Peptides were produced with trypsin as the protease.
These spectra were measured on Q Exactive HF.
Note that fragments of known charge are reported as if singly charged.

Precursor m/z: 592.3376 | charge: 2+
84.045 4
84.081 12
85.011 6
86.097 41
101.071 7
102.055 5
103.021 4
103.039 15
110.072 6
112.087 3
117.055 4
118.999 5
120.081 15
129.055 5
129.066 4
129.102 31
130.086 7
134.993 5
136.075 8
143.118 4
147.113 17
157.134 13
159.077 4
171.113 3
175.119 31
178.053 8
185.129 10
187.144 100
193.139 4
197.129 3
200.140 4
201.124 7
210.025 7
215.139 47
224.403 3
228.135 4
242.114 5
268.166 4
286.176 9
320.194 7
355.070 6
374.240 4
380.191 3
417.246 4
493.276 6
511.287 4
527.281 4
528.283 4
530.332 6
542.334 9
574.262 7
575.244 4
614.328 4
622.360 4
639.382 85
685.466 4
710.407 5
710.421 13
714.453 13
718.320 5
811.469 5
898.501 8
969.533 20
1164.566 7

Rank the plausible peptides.
TIASTAPPANIK (confident)

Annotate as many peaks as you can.
y1 = 147.11, y3 = 374.24, y5 = 542.33, y6 = 639.38, y6^2 = 320.19, y7 = 710.42, y8 = 811.47, y9 = 898.50, y10 = 969.53, b2 = 215.14, b3 = 286.18, y1-18 = 129.10, y1-17 = 130.09, y6-17 = 622.36, b2-18 = 197.13, b3-18 = 268.17, b6-18 = 527.28, a2 = 187.14, internal IA-28 = 157.13, internal AS = 159.08, internal IA = 185.13, internal NI-28 = 200.14, internal NI = 228.14, internal PPAN = 380.19, internal PPANI = 493.28, imm(K-17) = 84.08, imm(L/I) = 86.10

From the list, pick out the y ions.
y1, y3, y5, y6, y7, y8, y9 and y10.